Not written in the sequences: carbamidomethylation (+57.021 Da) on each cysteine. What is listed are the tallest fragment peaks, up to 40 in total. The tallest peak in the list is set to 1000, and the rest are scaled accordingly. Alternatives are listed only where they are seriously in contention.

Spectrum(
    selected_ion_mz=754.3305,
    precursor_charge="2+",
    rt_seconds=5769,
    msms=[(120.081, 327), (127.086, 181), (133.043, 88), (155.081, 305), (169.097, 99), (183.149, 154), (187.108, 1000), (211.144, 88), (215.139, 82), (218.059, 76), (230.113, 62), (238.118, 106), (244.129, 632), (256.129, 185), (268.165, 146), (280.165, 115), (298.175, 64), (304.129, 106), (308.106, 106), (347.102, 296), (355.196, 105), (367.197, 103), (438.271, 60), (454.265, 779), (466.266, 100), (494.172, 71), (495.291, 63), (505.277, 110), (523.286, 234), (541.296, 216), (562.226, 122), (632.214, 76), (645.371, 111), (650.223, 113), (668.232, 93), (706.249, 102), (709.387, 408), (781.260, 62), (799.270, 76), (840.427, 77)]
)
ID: SSFCGEMPASPLGPA (0.90)
Formula: C64H98N16O22S2; Calculated mass: 1506.6483 Da; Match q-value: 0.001; Source protein: Solute carrier family 15 member 3 (SLC15A3, Q8IY34); Residues: 128-142; Protein's organism: Homo sapiens; Specificity: one end was not made by the enzyme; Order not shown by the fragments: S1-E6, P8-A9, P11-L12, P14-A15
Fragment annotation:
- 187.11: y2
- 244.13: y3
- 454.27: y5
- 541.30: y6
- 709.39: y8
- 840.43: y9
- 668.23: b6
- 799.27: b7
- 169.10: y2-H2O
- 523.29: y6-H2O
- 304.13: b3-H2O
- 650.22: b6-H2O
- 781.26: b7-H2O
- 127.09: int(GP-CO)
- 155.08: int(GP)
- 183.15: int(PL-CO)
- 211.14: int(PL)
- 218.06: int(CG)
- 238.12: int(PAS-H2O)
- 256.13: int(PAS)
- 268.17: int(PLG)
- 280.17: int(SPL-H2O)
- 298.18: int(SPL)
- 308.11: int(FC)
- 347.10: int(CGE)
- 355.20: int(SPLG)
- 466.27: int(PASPL)
- 494.17: int(FCGE)
- 120.08: imm. F
- 133.04: imm. C(cam)

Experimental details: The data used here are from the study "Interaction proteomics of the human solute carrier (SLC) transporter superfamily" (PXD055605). Material from Homo sapiens was analysed. Recorded for this sample: strain: HEK 293 Jump In T-REx; material: cells; genotype: overexpression of strep-HA-tagged SLC15A3; treatment: doxycycline induction; dose: 1 µg/mL doxycycline; time: 24 h induction; medium: high-glucose DMEM with 10% FBS; extract: StrepTactin affinity purification. Digest: trypsin. Recorded with HCD fragmentation (instrument: Q Exactive).